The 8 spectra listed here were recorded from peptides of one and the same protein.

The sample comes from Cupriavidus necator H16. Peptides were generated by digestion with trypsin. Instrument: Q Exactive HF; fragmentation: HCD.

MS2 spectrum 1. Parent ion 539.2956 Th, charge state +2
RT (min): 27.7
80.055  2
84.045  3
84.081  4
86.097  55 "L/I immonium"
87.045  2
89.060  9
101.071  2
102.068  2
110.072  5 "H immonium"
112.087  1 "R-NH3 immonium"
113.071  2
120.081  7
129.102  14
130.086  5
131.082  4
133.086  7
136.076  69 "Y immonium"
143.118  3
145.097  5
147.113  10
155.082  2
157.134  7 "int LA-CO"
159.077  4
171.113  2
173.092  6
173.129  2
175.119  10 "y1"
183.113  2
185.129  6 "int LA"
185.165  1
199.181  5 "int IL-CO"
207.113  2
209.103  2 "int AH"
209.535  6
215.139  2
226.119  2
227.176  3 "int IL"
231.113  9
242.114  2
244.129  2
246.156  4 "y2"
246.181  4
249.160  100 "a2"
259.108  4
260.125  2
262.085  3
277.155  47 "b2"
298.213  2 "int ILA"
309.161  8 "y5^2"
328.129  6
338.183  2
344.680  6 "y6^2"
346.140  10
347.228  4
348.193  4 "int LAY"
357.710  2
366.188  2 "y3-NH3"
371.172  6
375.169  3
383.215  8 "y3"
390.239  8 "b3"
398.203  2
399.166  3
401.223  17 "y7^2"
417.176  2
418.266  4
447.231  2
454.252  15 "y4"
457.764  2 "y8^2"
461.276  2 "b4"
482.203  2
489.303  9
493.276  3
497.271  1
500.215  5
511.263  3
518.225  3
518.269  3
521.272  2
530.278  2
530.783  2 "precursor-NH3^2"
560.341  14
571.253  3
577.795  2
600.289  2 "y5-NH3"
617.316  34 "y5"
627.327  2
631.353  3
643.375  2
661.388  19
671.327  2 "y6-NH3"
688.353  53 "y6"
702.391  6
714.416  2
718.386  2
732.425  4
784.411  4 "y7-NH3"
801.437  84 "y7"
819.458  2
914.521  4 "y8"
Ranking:
- YILAYAHAR (0.99)

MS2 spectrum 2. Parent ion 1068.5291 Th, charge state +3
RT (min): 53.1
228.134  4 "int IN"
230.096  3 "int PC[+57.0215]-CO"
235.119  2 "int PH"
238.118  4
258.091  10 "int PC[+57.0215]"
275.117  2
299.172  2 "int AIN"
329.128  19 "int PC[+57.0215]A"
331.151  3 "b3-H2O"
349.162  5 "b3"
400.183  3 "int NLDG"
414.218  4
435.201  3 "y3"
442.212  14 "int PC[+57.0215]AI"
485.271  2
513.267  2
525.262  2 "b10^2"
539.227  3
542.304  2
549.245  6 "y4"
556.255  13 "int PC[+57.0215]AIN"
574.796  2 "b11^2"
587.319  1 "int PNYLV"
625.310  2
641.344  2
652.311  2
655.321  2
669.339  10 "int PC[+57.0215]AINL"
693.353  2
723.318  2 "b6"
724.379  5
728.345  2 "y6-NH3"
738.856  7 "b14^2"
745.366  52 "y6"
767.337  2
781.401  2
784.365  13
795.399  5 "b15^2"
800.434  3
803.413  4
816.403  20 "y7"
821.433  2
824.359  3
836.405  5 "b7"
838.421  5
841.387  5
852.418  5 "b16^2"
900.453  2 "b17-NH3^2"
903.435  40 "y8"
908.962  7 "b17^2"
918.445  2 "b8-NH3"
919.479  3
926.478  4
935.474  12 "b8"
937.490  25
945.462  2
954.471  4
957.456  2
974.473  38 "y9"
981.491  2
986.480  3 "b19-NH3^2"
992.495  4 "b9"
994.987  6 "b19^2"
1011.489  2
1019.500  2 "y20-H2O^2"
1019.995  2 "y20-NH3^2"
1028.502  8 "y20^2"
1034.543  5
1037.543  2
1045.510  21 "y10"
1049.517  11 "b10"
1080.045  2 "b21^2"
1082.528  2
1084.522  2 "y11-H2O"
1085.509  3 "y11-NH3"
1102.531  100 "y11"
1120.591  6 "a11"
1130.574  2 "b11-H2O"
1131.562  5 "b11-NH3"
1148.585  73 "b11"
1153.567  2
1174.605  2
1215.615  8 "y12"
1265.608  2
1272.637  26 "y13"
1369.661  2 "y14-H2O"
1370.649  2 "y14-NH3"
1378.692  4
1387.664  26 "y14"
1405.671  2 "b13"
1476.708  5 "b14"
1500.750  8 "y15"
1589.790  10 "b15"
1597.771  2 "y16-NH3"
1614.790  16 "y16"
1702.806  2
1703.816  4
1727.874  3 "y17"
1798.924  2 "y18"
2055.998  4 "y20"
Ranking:
- NPHPNYLVGGVPC[+57.0215]AINLDGIGAASAPVNMER (0.99)

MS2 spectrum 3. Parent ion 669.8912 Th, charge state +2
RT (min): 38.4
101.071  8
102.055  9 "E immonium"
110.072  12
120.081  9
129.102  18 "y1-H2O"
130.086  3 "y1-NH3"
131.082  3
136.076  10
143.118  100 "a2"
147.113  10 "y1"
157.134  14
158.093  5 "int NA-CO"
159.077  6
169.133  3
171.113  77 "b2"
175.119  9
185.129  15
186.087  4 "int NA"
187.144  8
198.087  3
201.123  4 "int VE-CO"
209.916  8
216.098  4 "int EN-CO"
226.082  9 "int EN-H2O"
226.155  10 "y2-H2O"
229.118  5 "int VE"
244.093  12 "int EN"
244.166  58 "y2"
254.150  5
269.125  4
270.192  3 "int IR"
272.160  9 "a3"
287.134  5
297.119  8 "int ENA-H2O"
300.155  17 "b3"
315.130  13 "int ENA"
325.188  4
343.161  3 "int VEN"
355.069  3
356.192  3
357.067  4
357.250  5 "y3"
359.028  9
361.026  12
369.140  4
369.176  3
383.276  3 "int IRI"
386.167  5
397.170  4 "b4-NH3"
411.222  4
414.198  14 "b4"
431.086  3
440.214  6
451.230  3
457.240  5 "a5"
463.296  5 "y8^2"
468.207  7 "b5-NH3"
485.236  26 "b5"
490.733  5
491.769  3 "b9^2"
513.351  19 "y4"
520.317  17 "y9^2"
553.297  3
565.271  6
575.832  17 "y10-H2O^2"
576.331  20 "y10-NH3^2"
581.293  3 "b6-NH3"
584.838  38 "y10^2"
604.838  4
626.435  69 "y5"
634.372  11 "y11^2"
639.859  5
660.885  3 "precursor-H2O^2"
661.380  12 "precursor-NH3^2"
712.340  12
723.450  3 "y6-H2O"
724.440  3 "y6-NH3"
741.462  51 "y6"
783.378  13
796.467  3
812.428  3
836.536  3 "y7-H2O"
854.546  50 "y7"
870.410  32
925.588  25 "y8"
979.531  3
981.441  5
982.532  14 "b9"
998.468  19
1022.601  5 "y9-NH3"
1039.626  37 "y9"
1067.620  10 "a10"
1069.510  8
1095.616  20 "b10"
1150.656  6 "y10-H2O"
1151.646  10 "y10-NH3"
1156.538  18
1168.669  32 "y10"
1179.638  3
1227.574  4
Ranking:
- AVENALDIRIPK (0.99)
Another precursor seems to contribute: LASAQSAFNFER/2 at m/z 670.83, with y1 175.119, b2 185.129, y3 451.230, y4 565.271, y5 712.340, y6 783.378, y7 870.410, y8 998.468, y9 1069.510, y10 1156.538, y11 1227.574

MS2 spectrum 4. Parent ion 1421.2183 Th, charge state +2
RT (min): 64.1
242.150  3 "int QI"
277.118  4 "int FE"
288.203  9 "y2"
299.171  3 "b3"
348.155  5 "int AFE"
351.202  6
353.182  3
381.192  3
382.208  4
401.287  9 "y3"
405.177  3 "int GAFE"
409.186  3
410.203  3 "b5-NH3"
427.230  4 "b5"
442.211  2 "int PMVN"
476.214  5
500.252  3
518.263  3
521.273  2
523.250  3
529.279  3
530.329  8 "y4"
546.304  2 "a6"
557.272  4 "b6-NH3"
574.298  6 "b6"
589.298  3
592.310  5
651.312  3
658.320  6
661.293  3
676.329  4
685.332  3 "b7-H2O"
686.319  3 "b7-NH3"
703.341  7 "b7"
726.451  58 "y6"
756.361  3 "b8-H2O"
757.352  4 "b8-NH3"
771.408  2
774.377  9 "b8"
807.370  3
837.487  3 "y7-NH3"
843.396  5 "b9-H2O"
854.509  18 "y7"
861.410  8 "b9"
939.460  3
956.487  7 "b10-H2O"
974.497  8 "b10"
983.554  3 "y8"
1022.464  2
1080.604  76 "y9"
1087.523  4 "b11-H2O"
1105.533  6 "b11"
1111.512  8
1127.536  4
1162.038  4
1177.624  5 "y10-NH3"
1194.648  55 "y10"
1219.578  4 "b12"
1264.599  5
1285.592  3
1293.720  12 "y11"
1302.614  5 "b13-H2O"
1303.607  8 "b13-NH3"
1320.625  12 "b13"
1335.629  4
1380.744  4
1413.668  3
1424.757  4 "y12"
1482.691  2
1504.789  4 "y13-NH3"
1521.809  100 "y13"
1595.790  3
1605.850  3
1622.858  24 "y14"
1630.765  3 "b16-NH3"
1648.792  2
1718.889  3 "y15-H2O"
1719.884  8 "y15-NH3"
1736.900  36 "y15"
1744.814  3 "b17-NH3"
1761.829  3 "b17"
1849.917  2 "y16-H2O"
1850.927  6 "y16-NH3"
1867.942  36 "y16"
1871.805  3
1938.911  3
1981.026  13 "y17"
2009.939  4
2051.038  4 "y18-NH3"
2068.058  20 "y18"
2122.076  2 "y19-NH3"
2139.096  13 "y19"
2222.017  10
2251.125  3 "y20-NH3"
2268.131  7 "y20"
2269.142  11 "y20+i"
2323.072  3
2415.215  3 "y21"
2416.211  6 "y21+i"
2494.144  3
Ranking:
- GQIGAFEASLMNTPMVNPEQPVEILR (0.99)

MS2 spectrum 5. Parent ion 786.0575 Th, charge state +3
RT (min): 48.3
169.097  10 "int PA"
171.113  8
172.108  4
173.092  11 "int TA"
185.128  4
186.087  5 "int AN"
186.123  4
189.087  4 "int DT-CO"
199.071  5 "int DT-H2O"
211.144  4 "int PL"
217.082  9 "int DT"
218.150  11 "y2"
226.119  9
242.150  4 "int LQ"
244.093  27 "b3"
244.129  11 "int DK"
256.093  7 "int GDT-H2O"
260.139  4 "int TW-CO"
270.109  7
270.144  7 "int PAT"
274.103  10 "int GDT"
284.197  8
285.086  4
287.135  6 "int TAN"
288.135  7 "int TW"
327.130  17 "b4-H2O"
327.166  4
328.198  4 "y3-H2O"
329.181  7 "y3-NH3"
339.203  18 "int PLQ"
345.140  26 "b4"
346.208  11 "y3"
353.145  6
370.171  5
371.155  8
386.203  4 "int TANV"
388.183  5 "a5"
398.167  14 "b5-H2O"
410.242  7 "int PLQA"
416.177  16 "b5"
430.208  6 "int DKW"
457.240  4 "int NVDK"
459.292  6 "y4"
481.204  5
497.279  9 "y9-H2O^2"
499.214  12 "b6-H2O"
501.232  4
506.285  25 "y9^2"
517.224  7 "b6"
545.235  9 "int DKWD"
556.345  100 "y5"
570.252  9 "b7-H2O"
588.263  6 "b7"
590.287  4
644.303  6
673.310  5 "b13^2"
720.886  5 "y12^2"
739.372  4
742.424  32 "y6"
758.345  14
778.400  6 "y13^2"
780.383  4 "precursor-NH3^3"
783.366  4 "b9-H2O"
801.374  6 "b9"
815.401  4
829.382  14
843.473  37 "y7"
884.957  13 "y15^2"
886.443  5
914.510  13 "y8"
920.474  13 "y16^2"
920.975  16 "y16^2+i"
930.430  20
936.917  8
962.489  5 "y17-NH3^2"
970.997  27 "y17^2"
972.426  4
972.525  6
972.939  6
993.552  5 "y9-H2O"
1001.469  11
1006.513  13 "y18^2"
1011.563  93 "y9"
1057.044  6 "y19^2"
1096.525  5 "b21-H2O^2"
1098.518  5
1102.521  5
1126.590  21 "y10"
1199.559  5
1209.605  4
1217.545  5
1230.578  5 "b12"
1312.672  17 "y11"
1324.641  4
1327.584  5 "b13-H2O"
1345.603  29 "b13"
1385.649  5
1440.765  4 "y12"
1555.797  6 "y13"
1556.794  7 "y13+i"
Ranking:
- AGDTATANVDKWDPATWPLQAK (0.99)

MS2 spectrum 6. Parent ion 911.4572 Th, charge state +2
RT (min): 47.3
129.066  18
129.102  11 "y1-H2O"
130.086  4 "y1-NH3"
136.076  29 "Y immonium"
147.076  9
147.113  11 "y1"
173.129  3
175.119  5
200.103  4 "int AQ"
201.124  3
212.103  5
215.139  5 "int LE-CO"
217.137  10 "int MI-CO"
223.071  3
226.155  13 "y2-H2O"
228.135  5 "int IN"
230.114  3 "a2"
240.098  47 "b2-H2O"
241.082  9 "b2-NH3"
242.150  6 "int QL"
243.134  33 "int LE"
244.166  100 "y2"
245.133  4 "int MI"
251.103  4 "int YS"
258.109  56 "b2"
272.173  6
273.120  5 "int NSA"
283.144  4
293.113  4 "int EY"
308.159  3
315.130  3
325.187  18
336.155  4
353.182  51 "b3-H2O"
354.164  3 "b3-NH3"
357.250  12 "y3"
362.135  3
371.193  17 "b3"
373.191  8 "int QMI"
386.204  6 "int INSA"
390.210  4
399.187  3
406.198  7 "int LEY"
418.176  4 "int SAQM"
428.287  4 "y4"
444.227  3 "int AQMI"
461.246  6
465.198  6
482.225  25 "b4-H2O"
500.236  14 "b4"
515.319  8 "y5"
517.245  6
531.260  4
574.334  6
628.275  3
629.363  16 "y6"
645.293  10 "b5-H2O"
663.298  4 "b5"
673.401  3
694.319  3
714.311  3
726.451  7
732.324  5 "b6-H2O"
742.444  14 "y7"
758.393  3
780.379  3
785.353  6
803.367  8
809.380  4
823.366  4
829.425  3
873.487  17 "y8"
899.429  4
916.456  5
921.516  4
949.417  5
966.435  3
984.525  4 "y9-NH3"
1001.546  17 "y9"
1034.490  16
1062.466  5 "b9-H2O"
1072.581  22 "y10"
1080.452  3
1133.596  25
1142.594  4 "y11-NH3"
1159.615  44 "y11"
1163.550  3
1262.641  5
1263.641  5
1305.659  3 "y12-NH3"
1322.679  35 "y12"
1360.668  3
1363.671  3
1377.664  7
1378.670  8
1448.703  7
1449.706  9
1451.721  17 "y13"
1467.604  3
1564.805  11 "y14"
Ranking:
- EQLEYSAQMINSAIPK (0.99)

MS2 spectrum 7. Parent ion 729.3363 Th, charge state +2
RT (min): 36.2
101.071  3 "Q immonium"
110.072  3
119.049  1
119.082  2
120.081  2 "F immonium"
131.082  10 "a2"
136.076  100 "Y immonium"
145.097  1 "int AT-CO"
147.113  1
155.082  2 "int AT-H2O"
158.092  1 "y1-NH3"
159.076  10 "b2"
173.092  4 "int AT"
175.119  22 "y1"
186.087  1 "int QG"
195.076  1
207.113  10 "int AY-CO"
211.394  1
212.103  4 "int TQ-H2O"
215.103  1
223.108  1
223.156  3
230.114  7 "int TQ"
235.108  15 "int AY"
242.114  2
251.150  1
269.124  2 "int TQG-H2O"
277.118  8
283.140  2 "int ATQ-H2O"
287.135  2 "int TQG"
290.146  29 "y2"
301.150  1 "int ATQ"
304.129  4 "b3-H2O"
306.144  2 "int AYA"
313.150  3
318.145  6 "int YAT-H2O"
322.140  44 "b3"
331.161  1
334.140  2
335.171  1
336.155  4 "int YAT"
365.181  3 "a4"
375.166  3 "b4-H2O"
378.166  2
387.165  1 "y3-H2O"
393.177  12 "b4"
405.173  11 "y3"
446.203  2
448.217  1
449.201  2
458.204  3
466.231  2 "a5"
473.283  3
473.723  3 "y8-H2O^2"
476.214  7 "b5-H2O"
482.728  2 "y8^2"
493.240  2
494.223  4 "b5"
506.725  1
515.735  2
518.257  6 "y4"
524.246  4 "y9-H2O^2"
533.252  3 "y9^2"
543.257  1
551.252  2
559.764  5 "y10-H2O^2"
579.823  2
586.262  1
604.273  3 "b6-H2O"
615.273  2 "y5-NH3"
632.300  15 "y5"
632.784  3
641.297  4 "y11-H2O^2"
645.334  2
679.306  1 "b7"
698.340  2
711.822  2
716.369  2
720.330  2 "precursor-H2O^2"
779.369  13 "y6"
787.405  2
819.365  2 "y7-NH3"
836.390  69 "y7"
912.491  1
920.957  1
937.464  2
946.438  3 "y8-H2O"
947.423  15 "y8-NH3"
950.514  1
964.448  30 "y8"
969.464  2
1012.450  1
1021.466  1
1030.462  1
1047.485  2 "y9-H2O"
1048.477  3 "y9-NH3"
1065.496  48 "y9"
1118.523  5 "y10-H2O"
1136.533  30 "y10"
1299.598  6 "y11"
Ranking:
- SAYATQGFNLDDR (0.99)

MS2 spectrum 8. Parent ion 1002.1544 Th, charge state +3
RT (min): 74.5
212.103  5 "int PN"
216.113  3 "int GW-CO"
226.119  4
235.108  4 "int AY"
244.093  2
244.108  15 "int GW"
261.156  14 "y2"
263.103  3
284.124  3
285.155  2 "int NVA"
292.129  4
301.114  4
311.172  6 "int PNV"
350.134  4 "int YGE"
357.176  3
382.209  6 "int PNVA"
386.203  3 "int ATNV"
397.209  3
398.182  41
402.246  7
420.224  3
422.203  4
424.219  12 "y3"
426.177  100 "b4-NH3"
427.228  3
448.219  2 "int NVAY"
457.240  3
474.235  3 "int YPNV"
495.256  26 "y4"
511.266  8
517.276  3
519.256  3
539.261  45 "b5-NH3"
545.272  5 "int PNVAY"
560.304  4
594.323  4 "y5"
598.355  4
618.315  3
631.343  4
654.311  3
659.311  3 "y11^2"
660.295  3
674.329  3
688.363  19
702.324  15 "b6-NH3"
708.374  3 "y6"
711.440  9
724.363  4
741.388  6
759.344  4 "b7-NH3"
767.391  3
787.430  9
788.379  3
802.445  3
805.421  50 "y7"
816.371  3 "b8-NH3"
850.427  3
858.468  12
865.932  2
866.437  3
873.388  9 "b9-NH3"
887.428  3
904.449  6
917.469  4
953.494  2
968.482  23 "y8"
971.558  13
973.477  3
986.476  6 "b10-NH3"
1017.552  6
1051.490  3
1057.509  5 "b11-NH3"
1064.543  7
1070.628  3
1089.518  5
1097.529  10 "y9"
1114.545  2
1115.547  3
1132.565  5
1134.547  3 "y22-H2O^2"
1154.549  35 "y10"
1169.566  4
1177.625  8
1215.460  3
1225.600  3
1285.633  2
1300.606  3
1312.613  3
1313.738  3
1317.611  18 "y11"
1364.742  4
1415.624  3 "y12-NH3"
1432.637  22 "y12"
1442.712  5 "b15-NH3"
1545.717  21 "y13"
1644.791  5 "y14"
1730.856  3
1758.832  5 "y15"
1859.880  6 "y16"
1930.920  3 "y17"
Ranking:
- QAGWLYGGGLAATNVLDYGEYPNVAYNK (0.99)

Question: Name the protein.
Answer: Uptake hydrogenase large subunit (hoxG, P31891).

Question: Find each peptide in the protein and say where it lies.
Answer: SAYATQGFNLDDR (2-14), AVENALDIRIPK (89-100), NPHPNYLVGGVPCAINLDGIGAASAPVNMER (227-257), QAGWLYGGGLAATNVLDYGEYPNVAYNK (289-316), YILAYAHAR (417-425), EQLEYSAQMINSAIPK (436-451), AGDTATANVDKWDPATWPLQAK (500-521), GQIGAFEASLMNTPMVNPEQPVEILR (564-589).

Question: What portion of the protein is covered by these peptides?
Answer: They cover 25% of the protein, 157 of its 618 residues.